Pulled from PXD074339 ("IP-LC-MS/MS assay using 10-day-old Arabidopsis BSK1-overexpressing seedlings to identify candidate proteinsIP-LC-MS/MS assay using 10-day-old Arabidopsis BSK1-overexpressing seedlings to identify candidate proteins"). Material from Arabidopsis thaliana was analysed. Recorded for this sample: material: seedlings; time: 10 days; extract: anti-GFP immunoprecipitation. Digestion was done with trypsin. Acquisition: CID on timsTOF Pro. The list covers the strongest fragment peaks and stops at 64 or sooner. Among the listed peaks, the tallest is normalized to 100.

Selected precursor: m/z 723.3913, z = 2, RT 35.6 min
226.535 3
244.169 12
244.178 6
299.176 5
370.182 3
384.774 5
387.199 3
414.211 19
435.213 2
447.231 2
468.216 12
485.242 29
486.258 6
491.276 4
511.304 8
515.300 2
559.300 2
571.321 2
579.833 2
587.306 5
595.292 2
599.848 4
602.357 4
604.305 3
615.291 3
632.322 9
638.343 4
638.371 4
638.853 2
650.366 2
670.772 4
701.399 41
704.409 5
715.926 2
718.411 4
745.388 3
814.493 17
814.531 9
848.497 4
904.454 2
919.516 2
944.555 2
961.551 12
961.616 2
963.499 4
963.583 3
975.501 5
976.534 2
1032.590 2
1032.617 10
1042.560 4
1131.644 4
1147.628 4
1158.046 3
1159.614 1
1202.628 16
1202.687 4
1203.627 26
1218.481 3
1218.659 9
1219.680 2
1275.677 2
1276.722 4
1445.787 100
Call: (cam)-LGADAFLVSRDPK
Confidence: fairly high
Modifications: carbamidomethylation on the N-terminus | Chemical formula: C64H104N18O20 | Calculated mass: 1444.7674 Da | Intensity explained: 56% | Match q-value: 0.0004 | Neutral mass: 1444.768 Da | Residues the ladder does not order: V8-S9, R10-D11, P12-K13
Assignments:
244.169	y(2)
515.300	y(4)
701.399	y(6)
814.493	y(7)
961.551	y(8)
1032.590	y(9)
1147.628	y(10)
1218.659	y(11)
1275.677	y(12)
638.343	y(12) 2+
299.176	b(3)
485.242	b(5)
632.322	b(6)
745.388	b(7)
1202.628	b(11)
1445.787	prec
447.231	internal-DAFL